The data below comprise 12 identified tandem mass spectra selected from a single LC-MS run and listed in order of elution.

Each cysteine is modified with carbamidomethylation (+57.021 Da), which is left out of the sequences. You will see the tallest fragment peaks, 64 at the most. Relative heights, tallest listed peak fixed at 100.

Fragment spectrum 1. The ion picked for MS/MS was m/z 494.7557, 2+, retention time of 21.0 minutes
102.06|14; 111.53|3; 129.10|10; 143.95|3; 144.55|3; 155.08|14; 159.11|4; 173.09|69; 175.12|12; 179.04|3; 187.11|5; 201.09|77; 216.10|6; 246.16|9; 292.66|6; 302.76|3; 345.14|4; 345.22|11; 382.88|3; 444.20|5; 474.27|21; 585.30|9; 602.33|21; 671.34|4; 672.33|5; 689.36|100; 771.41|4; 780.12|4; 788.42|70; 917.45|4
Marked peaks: 175.12 [y(1) +R], 246.16 [y(2) +A], 345.22 [y(3) +V], 474.27 [y(4) +E], 602.33 [y(5) +Q], 689.36 [y(6) +S], 788.42 [y(7) +V], 201.09 [b(2) +AE], 585.30 [y(5)-NH3], 292.66 [y(5)-H2O²⁺], 671.34 [y(6)-H2O], 672.33 [y(6)-NH3], 771.41 [y(7)-NH3], 173.09 [a(2)], 159.11 [int. VS-CO], 187.11 [int. VS], 216.10 [int. SQ], 345.14 [int. SQE], 444.20 [int. EVSQ], 102.06 [imm E]
Sequences that fit:
1) AEVSQEVAR | 99%
Chemical formula: C40H69N13O16
Share of listed intensity explained: 90%

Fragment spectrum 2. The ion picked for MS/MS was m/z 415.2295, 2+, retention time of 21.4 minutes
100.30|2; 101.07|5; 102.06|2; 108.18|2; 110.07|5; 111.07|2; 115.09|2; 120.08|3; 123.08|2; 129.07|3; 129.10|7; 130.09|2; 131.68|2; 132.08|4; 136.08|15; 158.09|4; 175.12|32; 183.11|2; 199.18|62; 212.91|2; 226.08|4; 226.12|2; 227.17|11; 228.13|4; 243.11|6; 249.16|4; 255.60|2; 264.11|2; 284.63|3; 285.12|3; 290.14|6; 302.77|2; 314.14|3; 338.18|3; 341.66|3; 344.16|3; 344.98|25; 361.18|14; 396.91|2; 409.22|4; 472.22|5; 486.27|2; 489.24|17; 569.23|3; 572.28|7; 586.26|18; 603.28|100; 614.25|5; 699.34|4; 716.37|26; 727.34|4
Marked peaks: 175.12 [y(1) +R], 290.14 [y(2) +D], 361.18 [y(3) +A], 489.24 [y(4) +Q], 603.28 [y(5) +N], 716.37 [y(6) +L], 227.17 [b(2) +LL], 158.09 [y(1)-NH3], 344.16 [y(3)-NH3], 472.22 [y(4)-NH3], 586.26 [y(5)-NH3], 699.34 [y(6)-NH3], 199.18 [a(2)], 228.13 [int. LN], 243.11 [int. NQ], 314.14 [int. NQA], 101.07 [imm Q]
Sequences that fit:
1) LLNQADR | 99%
Chemical formula: C34H60N12O12
Share of listed intensity explained: 70%

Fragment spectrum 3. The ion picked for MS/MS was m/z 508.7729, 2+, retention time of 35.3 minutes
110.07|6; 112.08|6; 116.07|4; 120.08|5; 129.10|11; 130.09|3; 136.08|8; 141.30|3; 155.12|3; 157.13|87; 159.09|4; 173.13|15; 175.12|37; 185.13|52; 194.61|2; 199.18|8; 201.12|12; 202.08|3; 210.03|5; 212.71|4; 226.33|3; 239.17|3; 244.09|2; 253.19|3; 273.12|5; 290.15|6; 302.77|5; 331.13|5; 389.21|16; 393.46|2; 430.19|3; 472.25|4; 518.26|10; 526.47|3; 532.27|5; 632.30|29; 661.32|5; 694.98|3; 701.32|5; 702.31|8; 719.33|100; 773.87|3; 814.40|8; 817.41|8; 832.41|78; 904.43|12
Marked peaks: 175.12 [y(1) +R], 290.15 [y(2) +D], 389.21 [y(3) +V], 518.26 [y(4) +E], 632.30 [y(5) +N], 719.33 [y(6) +S], 832.41 [y(7) +L], 185.13 [b(2) +AL], 273.12 [y(2)-NH3], 701.32 [y(6)-H2O], 702.31 [y(6)-NH3], 814.40 [y(7)-H2O], 157.13 [a(2)], 173.13 [int. LS-CO], 201.12 [int. LS], 202.08 [int. SN], 244.09 [int. NE], 331.13 [int. SNE], 430.19 [int. SNEV]
Sequences that fit:
1) ALLSNEVDR | 99%
Chemical formula: C42H73N13O16
Share of listed intensity explained: 79%

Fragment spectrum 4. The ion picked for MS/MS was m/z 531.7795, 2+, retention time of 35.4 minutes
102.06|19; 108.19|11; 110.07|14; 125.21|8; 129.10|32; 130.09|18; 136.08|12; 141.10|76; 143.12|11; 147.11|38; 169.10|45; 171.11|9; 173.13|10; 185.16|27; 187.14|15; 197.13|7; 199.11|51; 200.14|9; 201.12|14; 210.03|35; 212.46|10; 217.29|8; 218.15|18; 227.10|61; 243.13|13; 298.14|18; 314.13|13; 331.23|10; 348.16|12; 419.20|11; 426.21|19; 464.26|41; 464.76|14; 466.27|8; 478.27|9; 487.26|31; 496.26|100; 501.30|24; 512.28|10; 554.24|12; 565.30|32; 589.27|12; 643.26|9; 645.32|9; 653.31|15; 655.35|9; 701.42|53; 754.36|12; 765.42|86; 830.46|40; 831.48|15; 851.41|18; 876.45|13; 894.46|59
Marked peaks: 147.11 [y(1) +K], 218.15 [y(2) +A], 331.23 [y(3) +L], 478.27 [y(4) +M(ox)], 565.30 [y(5) +S], 765.42 [y(7) +SI], 894.46 [y(8) +E], 496.26 [y(9)²⁺ +P], 169.10 [b(2) +AP], 298.14 [b(3) +E], 129.10 [y(1)-H2O], 130.09 [y(1)-NH3], 200.14 [y(2)-H2O], 201.12 [y(2)-NH3], 501.30 [y(5)-CH4SO], 701.42 [y(7)-CH4SO], 830.46 [y(8)-CH4SO], 876.45 [y(8)-H2O], 464.26 [y(9)-CH4SO²⁺], 487.26 [y(9)-H2O²⁺], 141.10 [a(2)], 199.11 [int. PE-CO], 227.10 [int. PE], 314.13 [int. PES], 348.16 [int. ISM(ox)], 419.20 [int. SM(ox)LA], 102.06 [imm E]
Sequences that fit:
1) APESISM(ox)LAK | 99%
Chemical formula: C45H79N11O16S
Share of listed intensity explained: 73%

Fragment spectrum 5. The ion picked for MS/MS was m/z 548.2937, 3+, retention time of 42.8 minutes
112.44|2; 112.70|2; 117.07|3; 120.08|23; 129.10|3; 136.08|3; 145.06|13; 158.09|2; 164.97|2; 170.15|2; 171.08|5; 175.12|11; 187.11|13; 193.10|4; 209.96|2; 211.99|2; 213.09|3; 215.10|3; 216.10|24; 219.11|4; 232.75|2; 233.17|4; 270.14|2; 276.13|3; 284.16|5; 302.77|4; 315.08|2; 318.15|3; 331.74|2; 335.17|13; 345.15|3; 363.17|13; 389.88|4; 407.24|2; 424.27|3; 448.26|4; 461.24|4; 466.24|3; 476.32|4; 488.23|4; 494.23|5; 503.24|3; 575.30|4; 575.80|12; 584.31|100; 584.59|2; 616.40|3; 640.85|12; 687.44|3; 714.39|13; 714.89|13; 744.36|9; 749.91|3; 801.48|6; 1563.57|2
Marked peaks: 175.12 [y(1) +R], 461.24 [y(4) +QSA], 744.36 [y(7) +PGE], 584.31 [y(11)²⁺], 640.85 [y(12)²⁺ +I], 714.39 [y(13)²⁺ +F], 749.91 [y(14)²⁺ +A], 145.06 [b(2) +SG], 216.10 [b(3) +A], 363.17 [b(4) +F], 158.09 [y(1)-NH3], 575.30 [y(11)-H2O²⁺], 575.80 [y(11)-NH3²⁺], 345.15 [b(4)-H2O], 117.07 [a(2)], 335.17 [a(4)], 219.11 [int. AF], 276.13 [int. GAF], 424.27 [int. PGIR], 120.08 [imm F], 714.89 [y(13)²⁺ M+1]
Sequences that fit:
1) SGAFIPGIRPGEQSAR | 90%
Chemical formula: C71H115N23O22
Share of listed intensity explained: 71%

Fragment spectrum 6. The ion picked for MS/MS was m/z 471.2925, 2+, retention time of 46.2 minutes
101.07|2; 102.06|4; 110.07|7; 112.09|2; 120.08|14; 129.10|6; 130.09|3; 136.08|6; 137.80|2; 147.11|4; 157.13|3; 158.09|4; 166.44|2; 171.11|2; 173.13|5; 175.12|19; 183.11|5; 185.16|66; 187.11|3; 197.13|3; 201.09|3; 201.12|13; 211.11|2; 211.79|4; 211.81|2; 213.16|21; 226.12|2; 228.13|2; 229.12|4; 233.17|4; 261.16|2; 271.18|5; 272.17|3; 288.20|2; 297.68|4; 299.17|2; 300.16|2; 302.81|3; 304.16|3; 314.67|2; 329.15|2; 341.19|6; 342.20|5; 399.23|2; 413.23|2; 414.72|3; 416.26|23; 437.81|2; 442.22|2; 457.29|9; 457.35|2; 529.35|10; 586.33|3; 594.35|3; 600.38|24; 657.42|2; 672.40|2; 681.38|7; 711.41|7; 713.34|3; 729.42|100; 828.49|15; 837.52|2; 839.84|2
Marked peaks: 175.12 [y(1) +R], 288.20 [y(2) +I], 416.26 [y(4) +GA], 529.35 [y(5) +L], 600.38 [y(6) +A], 729.42 [y(7) +E], 828.49 [y(8) +V], 213.16 [b(2) +LV], 342.20 [b(3) +E], 413.23 [b(4) +A], 158.09 [y(1)-NH3], 271.18 [y(2)-NH3], 399.23 [y(4)-NH3], 711.41 [y(7)-H2O], 185.16 [a(2)], 171.11 [int. LG], 201.09 [int. EA], 201.12 [int. VE-CO], 211.11 [int. VE-H2O], 229.12 [int. VE], 300.16 [int. VEA], 102.06 [imm E], 112.09 [imm R-NH3]
Sequences that fit:
1) LVEALGAIR | 99%
Chemical formula: C42H76N12O12
Share of listed intensity explained: 70%

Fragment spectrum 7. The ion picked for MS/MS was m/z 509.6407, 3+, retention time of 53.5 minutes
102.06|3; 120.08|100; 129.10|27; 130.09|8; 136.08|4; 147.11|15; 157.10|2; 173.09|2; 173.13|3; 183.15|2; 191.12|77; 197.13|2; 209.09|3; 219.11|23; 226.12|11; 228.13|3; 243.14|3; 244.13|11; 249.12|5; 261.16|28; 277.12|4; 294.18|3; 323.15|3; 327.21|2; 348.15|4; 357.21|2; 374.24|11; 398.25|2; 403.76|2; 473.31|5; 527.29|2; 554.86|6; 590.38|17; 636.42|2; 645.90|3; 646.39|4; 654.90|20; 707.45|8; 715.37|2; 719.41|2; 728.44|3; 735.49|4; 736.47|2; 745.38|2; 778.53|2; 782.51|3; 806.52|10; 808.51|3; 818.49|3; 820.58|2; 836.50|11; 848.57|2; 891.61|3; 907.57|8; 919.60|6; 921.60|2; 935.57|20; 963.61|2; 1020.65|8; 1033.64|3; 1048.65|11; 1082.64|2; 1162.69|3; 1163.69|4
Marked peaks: 147.11 [y(1) +K], 261.16 [y(2) +N], 374.24 [y(3) +I], 473.31 [y(4) +V], 782.51 [y(7) +PIV], 554.86 [y(10)²⁺ +GLR], 590.38 [y(11)²⁺ +A], 654.90 [y(12)²⁺ +E], 728.44 [y(13)²⁺ +F], 219.11 [b(2) +AF], 348.15 [b(3) +E], 129.10 [y(1)-H2O], 130.09 [y(1)-NH3], 243.14 [y(2)-H2O], 244.13 [y(2)-NH3], 357.21 [y(3)-NH3], 921.60 [y(8)-NH3], 645.90 [y(12)-H2O²⁺], 646.39 [y(12)-NH3²⁺], 191.12 [a(2)], 228.13 [int. IN], 249.12 [int. FE-CO], 277.12 [int. FE], 398.25 [int. AGLR], 102.06 [imm E], 120.08 [imm F]
Sequences that fit:
1) AFEAGLRPIVVINK | 99%
Chemical formula: C71H119N19O18
Share of listed intensity explained: 70%

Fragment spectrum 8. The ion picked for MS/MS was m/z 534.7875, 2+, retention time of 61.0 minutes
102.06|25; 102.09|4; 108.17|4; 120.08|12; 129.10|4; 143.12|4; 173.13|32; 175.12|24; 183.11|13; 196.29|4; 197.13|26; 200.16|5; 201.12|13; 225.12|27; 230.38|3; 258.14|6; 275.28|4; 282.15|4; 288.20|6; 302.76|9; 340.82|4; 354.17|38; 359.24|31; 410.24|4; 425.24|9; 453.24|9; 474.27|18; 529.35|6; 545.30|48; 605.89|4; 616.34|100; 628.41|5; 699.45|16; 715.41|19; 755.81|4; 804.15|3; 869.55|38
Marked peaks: 175.12 [y(1) +R], 288.20 [y(2) +L], 359.24 [y(3) +A], 474.27 [y(4) +D], 545.30 [y(5) +A], 616.34 [y(6) +A], 715.41 [y(7) +V], 225.12 [b(2) +(pyro)-QL], 354.17 [b(3) +E], 453.24 [b(4) +V], 197.13 [a(2)], 425.24 [a(4)], 102.06 [imm E]
Sequences that fit:
1) (pyro)-QLEVAADALR | 99%
Chemical formula: C46H77N13O16
Share of listed intensity explained: 65%

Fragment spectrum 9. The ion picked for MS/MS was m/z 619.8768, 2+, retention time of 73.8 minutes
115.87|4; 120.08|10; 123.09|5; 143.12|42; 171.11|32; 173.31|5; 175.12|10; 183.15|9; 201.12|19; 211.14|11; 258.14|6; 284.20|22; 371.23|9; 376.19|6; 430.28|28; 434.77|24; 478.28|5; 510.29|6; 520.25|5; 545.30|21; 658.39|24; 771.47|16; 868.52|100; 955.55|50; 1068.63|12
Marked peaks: 175.12 [y(1) +R], 430.28 [y(4) +AIA], 545.30 [y(5) +D], 658.39 [y(6) +L], 771.47 [y(7) +L], 868.52 [y(8) +P], 434.77 [y(8)²⁺], 955.55 [y(9) +S], 478.28 [y(9)²⁺], 1068.63 [y(10) +L], 171.11 [b(2) +GI], 284.20 [b(3) +L], 371.23 [b(4) +S], 143.12 [a(2)], 183.15 [int. PL-CO], 201.12 [int. LS], 211.14 [int. PL], 510.29 [int. PLLDA]
Sequences that fit:
1) GILSPLLDAIAR | 99%
Chemical formula: C56H99N15O16
Share of listed intensity explained: 91%

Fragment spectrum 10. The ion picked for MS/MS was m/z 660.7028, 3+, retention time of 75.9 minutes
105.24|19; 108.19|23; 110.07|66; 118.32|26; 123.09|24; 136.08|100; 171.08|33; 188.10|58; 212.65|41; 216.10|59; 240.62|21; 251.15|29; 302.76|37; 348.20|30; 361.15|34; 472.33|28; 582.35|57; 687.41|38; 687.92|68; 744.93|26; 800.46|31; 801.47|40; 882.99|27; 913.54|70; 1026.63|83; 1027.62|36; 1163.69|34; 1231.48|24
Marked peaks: 472.33 [y(4)], 800.46 [y(7) +QAE], 913.54 [y(8) +L], 1026.63 [y(9) +L], 1163.69 [y(10) +H], 582.35 [y(10)²⁺], 687.41 [y(12)²⁺ +PL], 744.93 [y(13)²⁺ +D], 801.47 [y(14)²⁺ +L], 882.99 [y(15)²⁺ +Y], 216.10 [b(2) +NT], 361.15 [b(3)-H2O], 188.10 [a(2)], 348.20 [int. PLH], 110.07 [imm H], 136.08 [imm Y]
Sequences that fit:
1) NTYLDPLHLLQAELLAR | 99%
Chemical formula: C90H146N24O26
Share of listed intensity explained: 67%

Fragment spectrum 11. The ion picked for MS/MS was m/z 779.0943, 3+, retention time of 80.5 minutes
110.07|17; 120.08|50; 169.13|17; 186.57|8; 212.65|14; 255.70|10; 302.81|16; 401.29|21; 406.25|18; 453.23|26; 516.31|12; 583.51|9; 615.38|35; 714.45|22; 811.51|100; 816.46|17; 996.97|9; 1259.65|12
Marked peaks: 401.29 [y(3) +LLR], 516.31 [y(4) +D], 615.38 [y(5) +V], 714.45 [y(6) +V], 811.51 [y(7) +P], 406.25 [y(7)²⁺], 453.23 [b(4)], 816.46 [b(7) +LLH], 110.07 [imm H], 120.08 [imm F]
Sequences that fit:
1) (pyro)-QDILLLHPFESFTPVVDLLR | 90%
Chemical formula: C111H171N25O30
Share of listed intensity explained: 77%

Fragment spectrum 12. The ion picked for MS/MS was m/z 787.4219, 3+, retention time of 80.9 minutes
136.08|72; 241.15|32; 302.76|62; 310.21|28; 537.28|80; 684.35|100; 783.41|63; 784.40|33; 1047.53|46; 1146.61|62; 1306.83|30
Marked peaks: 537.28 [y(5)], 684.35 [y(6) +F], 783.41 [y(7) +V], 1047.53 [y(9) +TY], 1146.61 [y(10) +V], 310.21 [b(3)-H2O], 136.08 [imm Y]
Sequences that fit:
1) LTLEALAEYPIVTYVFGFTGR | 90%
Chemical formula: C113H170N24O31
Share of listed intensity explained: 74%

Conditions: The peptides come from proteins digested with trypsin.